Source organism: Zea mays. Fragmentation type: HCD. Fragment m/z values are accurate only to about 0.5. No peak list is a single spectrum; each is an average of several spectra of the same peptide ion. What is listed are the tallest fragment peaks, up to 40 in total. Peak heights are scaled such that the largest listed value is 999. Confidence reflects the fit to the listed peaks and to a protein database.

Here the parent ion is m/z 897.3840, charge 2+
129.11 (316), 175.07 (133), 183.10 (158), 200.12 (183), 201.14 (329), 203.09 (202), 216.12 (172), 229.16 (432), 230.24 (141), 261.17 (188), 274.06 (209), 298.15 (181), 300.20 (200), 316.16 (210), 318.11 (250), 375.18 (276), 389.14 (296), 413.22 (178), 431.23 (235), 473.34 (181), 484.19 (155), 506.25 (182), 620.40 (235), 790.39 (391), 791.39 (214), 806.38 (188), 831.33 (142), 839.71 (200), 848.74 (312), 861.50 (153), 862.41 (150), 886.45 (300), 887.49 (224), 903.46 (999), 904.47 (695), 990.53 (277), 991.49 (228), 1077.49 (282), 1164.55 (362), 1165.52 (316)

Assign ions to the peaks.
y1-H2O 129.11; a2 201.14; b2 229.16; y2 261.17; b3-H2O 298.15; b3 316.16; y3 375.18; b4-H2O 413.22; b4 431.23; b5-H2O 484.19; y4 506.25; y5 620.40; y7 806.38; y8-NH3 886.45; y8 903.46; y8 isotope 904.47; y9 990.53; y10 1077.49; y11 1164.55; y11 isotope 1165.52

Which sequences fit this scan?
LDSDAQSSSPGENMNNK
Conf.: confident

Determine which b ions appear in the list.
b2, b3 and b4.

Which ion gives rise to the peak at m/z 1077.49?
Ion: y10. m/z: 1077.49. Corresponds to the last 10 residues (SSPGENMNNK), charge 1+.

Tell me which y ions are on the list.
y2, y3, y4, y5, y7, y8, y9, y10 and y11.